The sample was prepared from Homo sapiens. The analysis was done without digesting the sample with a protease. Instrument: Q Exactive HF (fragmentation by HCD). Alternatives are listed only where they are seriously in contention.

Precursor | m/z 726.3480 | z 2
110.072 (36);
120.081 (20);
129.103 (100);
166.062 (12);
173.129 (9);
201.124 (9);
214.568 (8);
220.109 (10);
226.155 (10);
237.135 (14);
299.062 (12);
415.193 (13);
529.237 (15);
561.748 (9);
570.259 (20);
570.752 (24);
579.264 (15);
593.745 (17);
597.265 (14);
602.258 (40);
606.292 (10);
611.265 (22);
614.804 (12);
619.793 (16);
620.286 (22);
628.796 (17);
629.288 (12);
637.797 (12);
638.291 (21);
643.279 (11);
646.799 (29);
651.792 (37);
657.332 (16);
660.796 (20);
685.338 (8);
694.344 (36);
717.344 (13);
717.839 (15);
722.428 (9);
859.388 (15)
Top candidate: REENKSDM(ox)NTVL
How sure: 99%
Mods: oxidation on M8
Theoretical neutral mass: 1450.6722 Da
Precursor error: +6.4 ppm
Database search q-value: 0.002
Protein match: Acetyl-CoA carboxylase 1 (ACACA, Q13085)
Species: Homo sapiens
Measured neutral mass: 1450.681 Da
Order taken from the database: R1-E3, S6-D7, M8-T10
Assigned peaks:
  415.193 b3+
  529.237 b4+
  602.258 b10-H2O++
  611.265 b10++
  651.792 b11-H2O++
  657.332 b5+
  660.796 b11++
  694.344 precursor-CH4SO++
  717.344 precursor-H2O++
  717.839 precursor-H2O++ M+1
  859.388 b7+